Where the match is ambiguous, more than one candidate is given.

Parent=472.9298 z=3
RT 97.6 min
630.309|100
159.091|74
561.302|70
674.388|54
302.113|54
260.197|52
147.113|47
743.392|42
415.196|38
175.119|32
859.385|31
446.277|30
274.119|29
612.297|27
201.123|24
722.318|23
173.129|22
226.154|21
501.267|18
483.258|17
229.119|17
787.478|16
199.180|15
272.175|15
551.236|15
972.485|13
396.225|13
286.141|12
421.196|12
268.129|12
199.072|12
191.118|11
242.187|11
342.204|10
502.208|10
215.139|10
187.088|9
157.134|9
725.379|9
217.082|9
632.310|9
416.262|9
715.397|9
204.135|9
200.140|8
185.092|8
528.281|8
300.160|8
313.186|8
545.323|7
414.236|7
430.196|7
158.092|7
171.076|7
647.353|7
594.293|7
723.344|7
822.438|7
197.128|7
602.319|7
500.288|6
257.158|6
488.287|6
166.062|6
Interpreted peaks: [(147.11, "y1"), (260.20, "y2"), (446.28, "y3"), (561.30, "y4"), (674.39, "y5"), (787.48, "y6"), (226.15, "b2"), (313.19, "b3"), (414.24, "b4"), (501.27, "b5"), (630.31, "b6"), (743.39, "b7"), (242.19, "y2-H2O"), (396.23, "b4-H2O"), (483.26, "b5-H2O"), (612.30, "b6-H2O"), (725.38, "b7-H2O"), (602.32, "a6"), (715.40, "a7"), (185.09, "internal PS"), (199.07, "internal SE-H2O"), (201.12, "internal ID-CO"), (217.08, "internal SE"), (229.12, "internal ID"), (268.13, "internal PST-H2O"), (274.12, "internal DW-CO"), (286.14, "internal PST"), (302.11, "internal DW"), (342.20, "internal LID"), (415.20, "internal IDW"), (528.28, "internal LIDW"), (159.09, "imm(W)")]
Rank 1: KPSTSELIDWLK - near certain
Mods: none
Formula: C65H105N15O20
Precursor error: +1.1 ppm
Matched intensity: 71%
Backbone bonds with an ion: 10 of 11
Species: Cupriavidus metallidurans
Measured neutral mass: 1415.768 Da
Stretches of unproven order: K1-P2

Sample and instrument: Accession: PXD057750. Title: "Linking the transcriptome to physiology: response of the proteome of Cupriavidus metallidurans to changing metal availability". Species sampled: Cupriavidus metallidurans CH34. Experimental condition: medium: Tris-buffered mineral salt medium with sodium gluconate. Protein cleavage by trypsin. The spectra come from Orbitrap Exploris 480, and fragmentation was by HCD.